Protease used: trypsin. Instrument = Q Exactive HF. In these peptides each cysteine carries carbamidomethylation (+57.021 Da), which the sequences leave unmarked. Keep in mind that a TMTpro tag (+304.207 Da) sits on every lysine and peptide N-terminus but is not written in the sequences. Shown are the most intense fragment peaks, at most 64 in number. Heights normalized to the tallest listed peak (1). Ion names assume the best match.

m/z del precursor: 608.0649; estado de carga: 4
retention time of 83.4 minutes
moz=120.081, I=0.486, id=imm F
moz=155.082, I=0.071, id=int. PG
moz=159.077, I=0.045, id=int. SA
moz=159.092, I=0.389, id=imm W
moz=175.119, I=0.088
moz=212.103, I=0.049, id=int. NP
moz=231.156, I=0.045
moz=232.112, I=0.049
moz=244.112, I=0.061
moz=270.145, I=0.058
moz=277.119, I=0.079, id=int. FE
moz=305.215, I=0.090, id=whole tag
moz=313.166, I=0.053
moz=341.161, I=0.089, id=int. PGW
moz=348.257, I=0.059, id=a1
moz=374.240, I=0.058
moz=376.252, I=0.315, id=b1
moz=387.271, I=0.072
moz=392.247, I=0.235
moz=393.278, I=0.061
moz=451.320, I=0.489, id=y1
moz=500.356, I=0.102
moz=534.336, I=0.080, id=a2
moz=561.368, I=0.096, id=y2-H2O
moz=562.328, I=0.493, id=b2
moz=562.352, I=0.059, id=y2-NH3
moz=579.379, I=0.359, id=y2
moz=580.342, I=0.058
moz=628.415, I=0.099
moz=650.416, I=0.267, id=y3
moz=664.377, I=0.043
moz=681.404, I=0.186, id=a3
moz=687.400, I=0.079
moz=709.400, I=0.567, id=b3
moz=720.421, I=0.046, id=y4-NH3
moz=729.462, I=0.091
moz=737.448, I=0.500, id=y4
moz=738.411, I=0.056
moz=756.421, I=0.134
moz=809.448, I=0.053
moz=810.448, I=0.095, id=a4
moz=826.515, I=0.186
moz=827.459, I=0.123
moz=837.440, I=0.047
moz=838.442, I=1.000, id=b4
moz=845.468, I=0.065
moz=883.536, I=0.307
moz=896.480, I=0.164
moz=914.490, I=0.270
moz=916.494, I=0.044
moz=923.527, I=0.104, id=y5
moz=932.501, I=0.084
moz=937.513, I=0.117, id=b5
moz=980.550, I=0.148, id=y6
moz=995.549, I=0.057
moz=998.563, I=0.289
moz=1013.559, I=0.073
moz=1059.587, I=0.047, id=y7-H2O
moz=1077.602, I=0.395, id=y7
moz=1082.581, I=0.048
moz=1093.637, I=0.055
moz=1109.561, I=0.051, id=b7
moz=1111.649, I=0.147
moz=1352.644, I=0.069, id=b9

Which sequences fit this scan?
1) AWFEVGDENPGWSAQK | 99%